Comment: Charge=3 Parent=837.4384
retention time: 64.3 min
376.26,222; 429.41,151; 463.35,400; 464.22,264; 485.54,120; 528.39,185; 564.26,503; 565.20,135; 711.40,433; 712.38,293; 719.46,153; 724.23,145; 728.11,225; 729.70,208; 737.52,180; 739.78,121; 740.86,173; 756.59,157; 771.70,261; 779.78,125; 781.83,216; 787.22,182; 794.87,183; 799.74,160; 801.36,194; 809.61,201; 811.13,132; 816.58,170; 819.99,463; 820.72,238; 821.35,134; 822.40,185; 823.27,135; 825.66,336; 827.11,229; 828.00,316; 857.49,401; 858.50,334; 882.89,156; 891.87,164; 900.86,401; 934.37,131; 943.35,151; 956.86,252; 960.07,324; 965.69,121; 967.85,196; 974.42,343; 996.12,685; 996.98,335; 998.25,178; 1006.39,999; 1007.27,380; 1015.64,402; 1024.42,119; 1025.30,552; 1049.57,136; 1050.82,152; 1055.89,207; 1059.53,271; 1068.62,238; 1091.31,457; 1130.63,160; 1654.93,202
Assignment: ETVAVK(tmt)PTENNEEEFTSK(tmt) 0.99
Modified residues: a TMT 6/10/11-plex tag on K6 and a TMT 6/10/11-plex tag on K18; Calculated monoisotopic mass: 2509.2954 Da; Backbone bonds with an ion: 9 of 17; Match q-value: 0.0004; Protein: Eukaryotic translation initiation factor 5B (EIF5B, O60841); Precursor neutral mass: 2509.293 Da
Peak identities:
376.26,222 y1; 429.41,151 b6^2; 463.35,400 y2; 464.22,264 unknown; 485.54,120 y6^2; 528.39,185 b8^2; 564.26,503 y3; 565.20,135 y3+i; 711.40,433 y4; 712.38,293 unknown; 719.46,153 y10-18^2; 724.23,145 unknown; 728.11,225 y15^3 or y10^2; 729.70,208 unknown; 737.52,180 unknown; 739.78,121 unknown; 740.86,173 unknown; 756.59,157 unknown; 771.70,261 b12^2; 779.78,125 unknown; 781.83,216 unknown; 787.22,182 unknown; 794.87,183 unknown; 799.74,160 unknown; 801.36,194 unknown; 809.61,201 unknown; 811.13,132 unknown; 816.58,170 unknown; 819.99,463 unknown; 820.72,238 unknown; 821.35,134 unknown; 822.40,185 y5-18; 823.27,135 unknown; 825.66,336 unknown; 827.11,229 b13-18^2 or y12^2; 828.00,316 unknown; 857.49,401 b6; 858.50,334 unknown; 882.89,156 unknown; 891.87,164 unknown; 900.86,401 b14^2; 934.37,131 unknown; 943.35,151 unknown; 956.86,252 unknown; 960.07,324 unknown; 965.69,121 unknown; 967.85,196 unknown; 974.42,343 b15^2; 996.12,685 unknown; 996.98,335 unknown; 998.25,178 unknown; 1006.39,999 y13^2; 1007.27,380 unknown; 1015.64,402 b16-18^2; 1024.42,119 b16^2; 1025.30,552 unknown; 1049.57,136 unknown; 1050.82,152 unknown; 1055.89,207 unknown; 1059.53,271 unknown; 1068.62,238 unknown; 1091.31,457 y15^2; 1130.63,160 unknown; 1654.93,202 unknown

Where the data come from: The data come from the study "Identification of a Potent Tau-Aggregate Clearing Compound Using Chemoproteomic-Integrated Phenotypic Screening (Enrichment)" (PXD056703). Sample from Homo sapiens. Experimental condition: strain: SH-SY5Y; material: cell lysate; extract: streptavidin enrichment of probe-labelled proteins. The protease used was trypsin. The instrument in this experiment was Orbitrap Fusion Lumos; ions were fragmented by CID. Fragment masses are of low resolution, good to about 0.5 m/z.